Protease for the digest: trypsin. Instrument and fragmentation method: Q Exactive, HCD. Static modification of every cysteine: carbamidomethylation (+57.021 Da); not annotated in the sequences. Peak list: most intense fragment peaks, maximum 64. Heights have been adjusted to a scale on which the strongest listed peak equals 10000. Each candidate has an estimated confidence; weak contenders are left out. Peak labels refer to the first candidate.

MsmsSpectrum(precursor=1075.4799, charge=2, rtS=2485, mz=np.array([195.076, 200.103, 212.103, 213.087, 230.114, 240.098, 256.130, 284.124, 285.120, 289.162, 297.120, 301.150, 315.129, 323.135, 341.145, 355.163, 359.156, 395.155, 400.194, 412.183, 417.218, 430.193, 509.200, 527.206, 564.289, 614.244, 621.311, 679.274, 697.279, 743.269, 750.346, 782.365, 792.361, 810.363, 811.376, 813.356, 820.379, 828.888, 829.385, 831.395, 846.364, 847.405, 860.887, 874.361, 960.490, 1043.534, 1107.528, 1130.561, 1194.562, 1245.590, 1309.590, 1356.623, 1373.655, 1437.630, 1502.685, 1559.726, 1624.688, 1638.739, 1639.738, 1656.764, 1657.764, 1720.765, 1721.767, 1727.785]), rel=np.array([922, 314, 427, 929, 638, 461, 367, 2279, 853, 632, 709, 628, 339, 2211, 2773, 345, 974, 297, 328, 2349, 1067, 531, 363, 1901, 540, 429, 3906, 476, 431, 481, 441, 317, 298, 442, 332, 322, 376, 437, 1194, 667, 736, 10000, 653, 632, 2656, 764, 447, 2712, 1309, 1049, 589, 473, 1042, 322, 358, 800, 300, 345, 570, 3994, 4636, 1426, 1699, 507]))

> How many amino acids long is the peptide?
Residues: 19.

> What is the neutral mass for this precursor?
Multiplying (m/z − 1.00728) by 2 gives a neutral mass of 2148.945 Da.

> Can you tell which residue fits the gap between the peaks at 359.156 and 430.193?
A residue mass of 71.037, that of alanine (A), matches the observed gap of 71.037.

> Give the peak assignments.
289.16 y2 +NR; 417.22 y3 +Q; 564.29 y4 +F; 621.31 y5 +G; 750.35 y6 +E; 847.41 y7 +P; 960.49 y8 +L; 1107.53 y9 +M[+15.9949]; 1194.56 y10 +S; 1309.59 y11 +D; 1437.63 y12 +Q; 1720.77 y15 +PGE; 860.89 y15++; 359.16 b3 +ETQ; 430.19 b4 +A; 400.19 y3-NH3; 1043.53 y9-CH4SO; 1130.56 y10-CH4SO; 1245.59 y11-CH4SO; 1502.69 y13-CH4SO; 1656.76 y15-CH4SO; 828.89 y15-CH4SO++; 213.09 b2-H2O; 341.15 b3-H2O; 412.18 b4-H2O; 200.10 internal QA; 212.10 internal TQ-H2O; 230.11 internal TQ; 284.12 internal PGE; 297.12 internal GEQ-H2O; 301.15 internal TQA; 315.13 internal GEQ; 355.16 internal APGE; 527.21 internal PGEQD; 614.24 internal PGEQDS; 1657.76 y15-CH4SO isotope; 1721.77 y15 isotope

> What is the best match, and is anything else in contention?
ETQAPGEQDSM[+15.9949]LPEGFQNR
Match confidence: 0.99

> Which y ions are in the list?
y2, y3, y4, y5, y6, y7, y8, y9, y10, y11, y12 and y15.